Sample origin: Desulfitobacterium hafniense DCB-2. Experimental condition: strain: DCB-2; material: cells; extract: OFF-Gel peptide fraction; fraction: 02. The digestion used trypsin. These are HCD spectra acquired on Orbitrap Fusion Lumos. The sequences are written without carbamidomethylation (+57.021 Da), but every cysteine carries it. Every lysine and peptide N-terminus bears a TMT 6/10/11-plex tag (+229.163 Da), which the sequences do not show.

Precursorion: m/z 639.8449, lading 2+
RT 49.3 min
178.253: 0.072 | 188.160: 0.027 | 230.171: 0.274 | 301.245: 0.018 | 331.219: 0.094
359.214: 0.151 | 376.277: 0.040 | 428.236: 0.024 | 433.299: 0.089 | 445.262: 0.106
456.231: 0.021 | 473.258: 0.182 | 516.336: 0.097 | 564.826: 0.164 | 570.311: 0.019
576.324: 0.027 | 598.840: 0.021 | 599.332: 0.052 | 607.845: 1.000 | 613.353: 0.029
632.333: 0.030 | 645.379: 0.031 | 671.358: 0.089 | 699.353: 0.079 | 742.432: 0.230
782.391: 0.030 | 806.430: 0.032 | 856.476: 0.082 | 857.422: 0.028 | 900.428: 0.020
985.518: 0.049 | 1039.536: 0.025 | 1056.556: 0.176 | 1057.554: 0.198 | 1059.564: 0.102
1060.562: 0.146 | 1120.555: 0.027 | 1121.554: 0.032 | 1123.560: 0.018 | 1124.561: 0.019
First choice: ENPEM(ox)GK
Assignment confidence: 0.99
Also possible: n/a
Molecular formula: C48[13C]8H93N11[15N]2O18S | Calculated mass: 1277.6691 Da | Mass error: +4.8 ppm | Bonds covered: 6 of 6 | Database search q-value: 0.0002
Explained peaks:
m/z 230.171: intact tag
m/z 331.219: a1
m/z 359.214: b1
m/z 376.277: y1
m/z 433.299: y2
m/z 445.262: a2
m/z 456.231: b2-NH3
m/z 473.258: b2
m/z 516.336: y3-CH4SO
m/z 570.311: b3
m/z 607.845: parent-CH4SO++
m/z 645.379: y4-CH4SO
m/z 671.358: a4
m/z 699.353: b4
m/z 742.432: y5-CH4SO
m/z 782.391: b5-CH4SO
m/z 806.430: y5
m/z 856.476: y6-CH4SO